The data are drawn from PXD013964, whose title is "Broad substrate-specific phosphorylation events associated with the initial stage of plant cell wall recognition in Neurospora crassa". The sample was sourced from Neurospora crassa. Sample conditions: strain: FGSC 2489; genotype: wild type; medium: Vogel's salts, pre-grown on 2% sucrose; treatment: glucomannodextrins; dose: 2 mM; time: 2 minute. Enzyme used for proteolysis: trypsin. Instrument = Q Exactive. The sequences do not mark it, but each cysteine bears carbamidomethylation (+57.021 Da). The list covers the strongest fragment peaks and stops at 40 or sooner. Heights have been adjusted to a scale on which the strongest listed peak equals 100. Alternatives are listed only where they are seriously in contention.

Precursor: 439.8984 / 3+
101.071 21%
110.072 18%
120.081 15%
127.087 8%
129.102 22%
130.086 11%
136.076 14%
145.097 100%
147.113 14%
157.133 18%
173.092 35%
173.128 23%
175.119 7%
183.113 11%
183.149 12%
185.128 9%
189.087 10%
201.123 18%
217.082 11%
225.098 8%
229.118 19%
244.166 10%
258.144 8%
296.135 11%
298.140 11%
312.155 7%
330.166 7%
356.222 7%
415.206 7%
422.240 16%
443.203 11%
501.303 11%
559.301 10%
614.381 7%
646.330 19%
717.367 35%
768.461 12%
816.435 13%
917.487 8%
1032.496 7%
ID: TALDTVASHFQK
Conf.: almost certain
Mods: none
Elemental formula: C58H92N16O19
Calculated mass: 1316.6725 Da
Precursor mass error: +0.7 ppm
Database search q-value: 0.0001
Organism: Neurospora crassa
Measured neutral mass: 1316.673 Da
Order not fixed by the main ion series: T1-A2, L3-D4, F10-Q11
Marked peaks:
101.071 21% immonium Q
110.072 18% immonium H
120.081 15% immonium F
127.087 8% unknown
129.102 22% y1-H2O
130.086 11% y1-NH3
136.076 14% unknown
145.097 100% a2
147.113 14% y1
157.133 18% AL-CO internal
173.092 35% b2
173.128 23% TV-CO internal
175.119 7% unknown
183.113 11% TV-H2O internal
183.149 12% unknown
185.128 9% AL internal
189.087 10% DT-CO internal
201.123 18% TV internal
217.082 11% DT internal
225.098 8% SH internal
229.118 19% LD internal
244.166 10% unknown
258.144 8% y2-NH3
296.135 11% ASH internal
298.140 11% unknown
312.155 7% LDT-H2O internal
330.166 7% LDT internal
356.222 7% unknown
415.206 7% unknown
422.240 16% y3
443.203 11% ASHF internal
501.303 11% unknown
559.301 10% y4
614.381 7% unknown
646.330 19% y5
717.367 35% y6
768.461 12% unknown
816.435 13% y7
917.487 8% y8
1032.496 7% unknown